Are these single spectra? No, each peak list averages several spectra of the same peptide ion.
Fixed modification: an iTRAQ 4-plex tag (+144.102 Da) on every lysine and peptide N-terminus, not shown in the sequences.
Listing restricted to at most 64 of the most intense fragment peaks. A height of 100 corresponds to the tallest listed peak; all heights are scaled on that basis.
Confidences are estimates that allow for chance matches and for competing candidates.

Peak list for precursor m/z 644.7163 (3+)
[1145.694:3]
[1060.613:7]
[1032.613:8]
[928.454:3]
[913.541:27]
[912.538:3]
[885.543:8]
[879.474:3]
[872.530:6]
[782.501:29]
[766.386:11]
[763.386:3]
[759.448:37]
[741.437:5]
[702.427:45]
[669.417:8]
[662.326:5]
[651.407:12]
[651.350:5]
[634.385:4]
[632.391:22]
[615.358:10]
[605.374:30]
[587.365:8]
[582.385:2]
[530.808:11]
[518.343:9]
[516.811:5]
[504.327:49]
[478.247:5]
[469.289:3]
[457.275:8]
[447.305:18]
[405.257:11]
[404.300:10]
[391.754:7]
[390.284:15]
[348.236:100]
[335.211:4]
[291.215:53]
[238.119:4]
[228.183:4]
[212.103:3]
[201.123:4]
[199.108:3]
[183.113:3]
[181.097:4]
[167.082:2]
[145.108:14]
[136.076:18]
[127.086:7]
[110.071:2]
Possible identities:
1. RPIASLMFLGPTGVGK, probability 0.99
Share of listed intensity explained: 74%
Stretches of unproven order: R1-A4
Ions assigned: y1 (291.215) | y2 (348.236) | y3 (447.305) | y4 (504.327) | y5 (605.374) | y6 (702.427) | y7 (759.448) | y8 (872.530) | b4 (582.385) | b5 (669.417) | b5^2 (335.211) | b6 (782.501) | b6^2 (391.754) | b7 (913.541) | b7^2 (457.275) | b8 (1060.613) | b8^2 (530.808) | y7-18 (741.437) | b5-18 (651.407) | a7 (885.543) | a8 (1032.613) | int PT-18 (181.097) | int SL-18 (183.113) | int PT (199.108) | int SL (201.123) | whole tag (145.108)

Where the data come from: The sample material stems from Plasmodium falciparum. Fragmentation used: HCD.